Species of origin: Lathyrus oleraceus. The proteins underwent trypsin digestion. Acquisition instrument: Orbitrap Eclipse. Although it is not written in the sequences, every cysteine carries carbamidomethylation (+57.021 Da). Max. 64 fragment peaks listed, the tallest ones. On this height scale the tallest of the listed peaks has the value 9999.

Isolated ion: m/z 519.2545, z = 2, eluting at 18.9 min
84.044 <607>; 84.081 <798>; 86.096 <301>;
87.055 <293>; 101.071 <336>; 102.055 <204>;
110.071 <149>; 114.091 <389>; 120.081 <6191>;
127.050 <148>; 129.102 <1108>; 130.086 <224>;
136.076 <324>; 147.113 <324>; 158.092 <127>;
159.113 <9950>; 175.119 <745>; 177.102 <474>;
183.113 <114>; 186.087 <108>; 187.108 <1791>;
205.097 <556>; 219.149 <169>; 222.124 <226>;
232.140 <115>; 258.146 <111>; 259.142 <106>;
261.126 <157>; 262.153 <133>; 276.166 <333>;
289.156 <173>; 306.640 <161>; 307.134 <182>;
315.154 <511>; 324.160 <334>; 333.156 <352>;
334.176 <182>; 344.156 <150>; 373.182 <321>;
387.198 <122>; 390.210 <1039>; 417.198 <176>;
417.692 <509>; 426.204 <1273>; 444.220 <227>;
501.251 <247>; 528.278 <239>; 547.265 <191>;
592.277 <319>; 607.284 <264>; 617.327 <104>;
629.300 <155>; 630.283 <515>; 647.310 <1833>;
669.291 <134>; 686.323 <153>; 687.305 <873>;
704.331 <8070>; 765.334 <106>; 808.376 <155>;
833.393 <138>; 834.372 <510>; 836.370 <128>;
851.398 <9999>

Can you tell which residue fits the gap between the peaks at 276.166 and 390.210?
The gap is 114.044, which matches asparagine (N), residue mass 114.043.

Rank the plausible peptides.
SVFGQENTR
Certainty: almost certain
Other possibilities: none

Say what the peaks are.
84.04 [imm. E-H2O]; 87.06 [imm. N]; 101.07 [imm. Q]; 102.06 [imm. E]; 120.08 [imm. F]; 158.09 [y1-NH3]; 159.11 [a2]; 175.12 [y1]; 177.10 [int FG-CO]; 186.09 [int GQ]; 187.11 [b2]; 205.10 [int FG]; 259.14 [y2-NH3]; 276.17 [y2]; 315.15 [y5-H2O 2+]; 324.16 [y5 2+]; 333.16 [int FGQ]; 334.18 [b3]; 344.16 [y6-NH3 2+]; 390.21 [y3]; 417.20 [y7-H2O 2+]; 417.69 [y7-NH3 2+]; 426.20 [y7 2+]; 501.25 [b5-H2O]; 629.30 [y5-H2O]; 630.28 [b6-H2O]; 647.31 [y5]; 686.32 [y6-H2O]; 687.31 [y6-NH3]; 704.33 [y6]; 833.39 [y7-H2O]; 834.37 [y7-NH3]; 851.40 [y7]